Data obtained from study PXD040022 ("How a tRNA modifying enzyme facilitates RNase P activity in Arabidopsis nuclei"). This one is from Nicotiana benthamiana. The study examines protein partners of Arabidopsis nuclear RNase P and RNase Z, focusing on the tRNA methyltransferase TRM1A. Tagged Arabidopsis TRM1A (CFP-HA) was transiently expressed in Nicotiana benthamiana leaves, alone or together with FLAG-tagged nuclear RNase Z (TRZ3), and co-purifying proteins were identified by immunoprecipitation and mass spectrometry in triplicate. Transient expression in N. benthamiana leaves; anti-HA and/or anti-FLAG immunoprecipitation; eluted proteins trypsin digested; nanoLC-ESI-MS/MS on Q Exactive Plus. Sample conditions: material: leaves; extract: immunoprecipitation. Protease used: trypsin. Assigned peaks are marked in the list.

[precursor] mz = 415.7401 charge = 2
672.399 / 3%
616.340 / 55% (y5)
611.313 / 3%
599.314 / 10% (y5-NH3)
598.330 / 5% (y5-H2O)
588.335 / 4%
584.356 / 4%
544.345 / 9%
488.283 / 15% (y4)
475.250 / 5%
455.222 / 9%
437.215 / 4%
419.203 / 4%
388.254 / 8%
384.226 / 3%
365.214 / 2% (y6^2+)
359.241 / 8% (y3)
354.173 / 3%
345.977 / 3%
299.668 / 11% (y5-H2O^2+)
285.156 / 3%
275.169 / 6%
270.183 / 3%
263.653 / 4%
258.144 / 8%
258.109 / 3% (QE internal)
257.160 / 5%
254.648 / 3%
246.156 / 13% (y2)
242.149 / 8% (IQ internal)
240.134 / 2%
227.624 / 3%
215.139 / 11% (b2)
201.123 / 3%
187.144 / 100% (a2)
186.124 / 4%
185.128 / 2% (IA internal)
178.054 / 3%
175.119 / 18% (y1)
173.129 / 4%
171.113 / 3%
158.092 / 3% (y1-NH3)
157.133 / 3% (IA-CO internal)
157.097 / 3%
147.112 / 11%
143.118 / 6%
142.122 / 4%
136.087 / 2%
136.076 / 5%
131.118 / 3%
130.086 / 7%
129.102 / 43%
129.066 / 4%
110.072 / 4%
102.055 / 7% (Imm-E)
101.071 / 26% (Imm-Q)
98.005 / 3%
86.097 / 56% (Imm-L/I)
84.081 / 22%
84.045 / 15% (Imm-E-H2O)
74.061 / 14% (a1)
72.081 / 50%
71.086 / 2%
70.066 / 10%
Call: TIQEIAR
Confidence in the match: 0.50
Other contenders: TIQELAR - 0.50
The I/L forms fit the peaks equally well.